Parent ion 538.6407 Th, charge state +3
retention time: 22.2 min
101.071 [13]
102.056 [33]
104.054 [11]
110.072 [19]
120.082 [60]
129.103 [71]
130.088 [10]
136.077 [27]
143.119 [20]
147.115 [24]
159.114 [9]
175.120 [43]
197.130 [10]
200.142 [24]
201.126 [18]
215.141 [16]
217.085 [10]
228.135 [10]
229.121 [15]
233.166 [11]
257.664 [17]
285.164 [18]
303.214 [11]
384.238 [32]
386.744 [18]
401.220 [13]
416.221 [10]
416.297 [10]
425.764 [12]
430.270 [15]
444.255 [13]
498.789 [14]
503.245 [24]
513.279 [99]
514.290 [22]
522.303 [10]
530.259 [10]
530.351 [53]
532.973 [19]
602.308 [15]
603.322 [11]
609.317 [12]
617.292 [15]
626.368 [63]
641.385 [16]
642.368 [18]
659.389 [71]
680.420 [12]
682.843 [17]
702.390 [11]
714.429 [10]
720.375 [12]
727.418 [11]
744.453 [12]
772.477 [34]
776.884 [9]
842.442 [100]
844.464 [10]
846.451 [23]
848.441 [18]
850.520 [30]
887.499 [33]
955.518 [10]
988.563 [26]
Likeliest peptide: RNIEITDLENLKR
P(correct): 99%
Precursor mass error: +6.6 ppm
Protein match: RmlC-like jelly roll fold (DEACI_3798, A0A8S0Y0P6)
Protein positions: 210-222
Protein's organism: Acididesulfobacillus acetoxydans
Precursor neutral mass: 1612.900 Da
Order taken from the database: R1-N2
Interpreted peaks: 175.120 is y1 | 303.214 is y2 | 416.297 is y3 | 530.351 is y4 | 659.389 is y5 | 772.477 is y6 | 386.744 is y6++ | 887.499 is y7 | 444.255 is y7++ | 988.563 is y8 | 136.077 is b2++ | 384.238 is b3 | 513.279 is b4 | 626.368 is b5 | 727.418 is b6 | 842.442 is b7 | 955.518 is b8 | 200.142 is y3-NH3++ | 641.385 is y5-H2O | 642.368 is y5-NH3 | 532.973 is precursor-NH3+++ | 197.130 is internal IT-H2O | 201.126 is internal DL-CO | 215.141 is internal IT | 217.085 is internal TD | 228.135 is internal NI | 229.121 is internal DL | 102.056 is immonium E

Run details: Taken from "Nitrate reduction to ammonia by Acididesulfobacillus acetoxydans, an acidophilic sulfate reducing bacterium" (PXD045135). The specimen is from Acididesulfobacillus acetoxydans. Conditions of this sample: strain: DSM 29876; material: cells; medium: anoxic basal medium with glycerol and yeast extract; time: mid-exponential phase; treatment: nitrate as electron acceptor (20 mM nitrate). The proteins underwent trypsin digestion. Mass spectrometer Orbitrap Exploris 480, fragmentation HCD.